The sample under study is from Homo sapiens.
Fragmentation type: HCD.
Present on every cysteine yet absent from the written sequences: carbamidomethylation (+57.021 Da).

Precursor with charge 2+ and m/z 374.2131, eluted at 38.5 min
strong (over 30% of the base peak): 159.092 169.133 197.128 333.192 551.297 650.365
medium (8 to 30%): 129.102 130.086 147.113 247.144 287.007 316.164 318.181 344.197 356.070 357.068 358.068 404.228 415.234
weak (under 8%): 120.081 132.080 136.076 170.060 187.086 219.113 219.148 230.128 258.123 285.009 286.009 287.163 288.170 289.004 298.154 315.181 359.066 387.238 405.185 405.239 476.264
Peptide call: PVFAWK
Confidence: 99%
PTMs: none
Chemical formula: C39H54N8O7
Explained intensity: 80%
Backbone bonds with an ion: 5 of 5
Organism: Homo sapiens
Precursor neutral mass: 746.412 Da
Fragment annotation: y1 147.113; y2 333.192; y3 404.228; y4 551.297; y5 650.365; b2 197.128; b3 344.197; b4 415.234; y1-H2O 129.102; y1-NH3 130.086; y2-H2O 315.181; y2-NH3 316.164; a2 169.133; a4 387.238; FA internal 219.113; VF-CO internal 219.148; AW-CO internal 230.128; VF internal 247.144; AW internal 258.123; VFA internal 318.181; immonium F 120.081; immonium W 159.092